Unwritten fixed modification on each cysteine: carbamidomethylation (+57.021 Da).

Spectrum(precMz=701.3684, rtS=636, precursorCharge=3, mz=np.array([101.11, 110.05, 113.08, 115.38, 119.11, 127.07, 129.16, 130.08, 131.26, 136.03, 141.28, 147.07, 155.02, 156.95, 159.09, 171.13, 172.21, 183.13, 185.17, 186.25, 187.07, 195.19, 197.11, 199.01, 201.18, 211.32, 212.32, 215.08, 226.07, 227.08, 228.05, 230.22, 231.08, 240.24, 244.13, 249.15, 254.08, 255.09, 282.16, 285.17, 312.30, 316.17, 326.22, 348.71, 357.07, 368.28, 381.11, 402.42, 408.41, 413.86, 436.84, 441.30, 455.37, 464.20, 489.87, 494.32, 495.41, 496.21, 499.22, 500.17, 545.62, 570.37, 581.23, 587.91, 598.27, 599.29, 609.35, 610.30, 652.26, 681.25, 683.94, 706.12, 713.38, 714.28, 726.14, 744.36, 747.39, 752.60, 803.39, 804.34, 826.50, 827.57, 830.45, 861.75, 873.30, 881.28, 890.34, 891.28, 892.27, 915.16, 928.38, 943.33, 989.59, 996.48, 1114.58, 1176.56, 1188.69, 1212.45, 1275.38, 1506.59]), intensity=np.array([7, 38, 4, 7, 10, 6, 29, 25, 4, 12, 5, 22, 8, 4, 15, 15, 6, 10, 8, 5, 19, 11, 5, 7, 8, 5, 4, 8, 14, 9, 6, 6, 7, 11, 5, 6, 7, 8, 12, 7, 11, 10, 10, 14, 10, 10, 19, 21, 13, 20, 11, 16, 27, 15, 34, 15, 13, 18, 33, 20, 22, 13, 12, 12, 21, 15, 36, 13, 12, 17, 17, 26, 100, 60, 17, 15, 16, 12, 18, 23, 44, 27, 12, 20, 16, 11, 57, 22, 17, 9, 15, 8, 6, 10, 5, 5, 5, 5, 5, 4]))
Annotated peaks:
147.07 y1 +K
381.11 y3 +YA
496.21 y4 +D
609.35 y5 +L
803.39 y7 +GH
402.42 y7(2+)
890.34 y8 +S
989.59 y9 +V
499.22 b4
598.27 b5 +V
713.38 b6 +D
826.50 b7 +L
413.86 b7(2+)
1212.45 b11
747.39 b14(2+) +SGH
804.34 b15(2+) +L
861.75 b16(2+) +D
943.33 b17(2+) +Y
201.18 y2-NH3
873.30 y8-NH3
581.23 b5-NH3
996.48 b9-H2O
357.07 b6(2+) or a3
464.20 b8(2+) or y13(3+)
110.05 imm(H)
136.03 imm(Y)
610.30 y5 iso1
714.28 b6 iso1
827.57 b7 iso1
891.28 y8 iso1
Best candidate: RVENVDLTSVVSGHLDYAK
How sure: 0.99
Close rivals: n/a
Mass error: +1.4 ppm; Share of listed intensity explained: 48%; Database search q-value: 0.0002

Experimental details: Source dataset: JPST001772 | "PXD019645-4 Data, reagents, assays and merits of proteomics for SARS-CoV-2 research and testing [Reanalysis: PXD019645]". Proteolytic enzyme: trypsin. Mass spectrometer used: Orbitrap Fusion Lumos. Fragment masses are of low resolution, good to about 0.5 m/z.